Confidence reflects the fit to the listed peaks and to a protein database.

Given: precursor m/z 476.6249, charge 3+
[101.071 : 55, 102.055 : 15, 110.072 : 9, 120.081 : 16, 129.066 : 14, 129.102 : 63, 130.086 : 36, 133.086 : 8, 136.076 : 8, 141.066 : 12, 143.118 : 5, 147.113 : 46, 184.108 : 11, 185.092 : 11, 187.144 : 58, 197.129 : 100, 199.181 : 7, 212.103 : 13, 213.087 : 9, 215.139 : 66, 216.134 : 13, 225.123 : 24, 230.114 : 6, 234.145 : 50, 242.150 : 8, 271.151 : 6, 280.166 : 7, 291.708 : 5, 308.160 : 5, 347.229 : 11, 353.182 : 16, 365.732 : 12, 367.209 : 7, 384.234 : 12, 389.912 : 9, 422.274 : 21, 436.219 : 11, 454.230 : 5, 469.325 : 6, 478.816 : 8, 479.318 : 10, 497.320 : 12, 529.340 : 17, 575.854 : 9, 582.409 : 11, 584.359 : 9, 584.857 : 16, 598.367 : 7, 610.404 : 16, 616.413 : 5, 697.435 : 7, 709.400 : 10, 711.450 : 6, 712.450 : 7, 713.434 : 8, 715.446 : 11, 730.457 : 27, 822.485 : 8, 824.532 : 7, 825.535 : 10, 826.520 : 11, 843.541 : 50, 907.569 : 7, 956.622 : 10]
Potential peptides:
- ELQTILNRIISK, probability 99%
Mods: none; Formula: C63H114N18O19; Intensity explained: 61%; Backbone bonds with an ion: 8 of 11; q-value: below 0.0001; Measured neutral mass: 1426.853 Da; Residues whose order the peaks leave open: E1-Q3, R8-I9
Labelled peaks: Q immonium = 101.071 | a1 = 102.055 | y1-H2O = 129.102 | y1-NH3 = 130.086 | y1 = 147.113 | int QT-H2O = 212.103 | a2 = 215.139 | y2-H2O = 216.134 | b2-H2O = 225.123 | int QT = 230.114 | y2 = 234.145 | int LQ = 242.150 | int NR = 271.151 | y3 = 347.229 | b3-H2O = 353.182 | y6^2 = 365.732 | int LNR = 384.234 | y7^2 = 422.274 | b4-H2O = 454.230 | y8^2 = 478.816 | int ILNR = 497.320 | y9^2 = 529.340 | y10-H2O^2 = 584.359 | y10-NH3^2 = 584.857 | y5 = 616.413 | y6-H2O = 712.450 | y6-NH3 = 713.434 | y6 = 730.457 | y7-H2O = 825.535 | y7-NH3 = 826.520 | y7 = 843.541 | y8 = 956.622

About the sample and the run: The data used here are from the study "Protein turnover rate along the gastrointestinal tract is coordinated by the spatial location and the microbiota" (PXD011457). The sample was prepared from Mus musculus. The protease used was trypsin. Note that fragmentation was by HCD.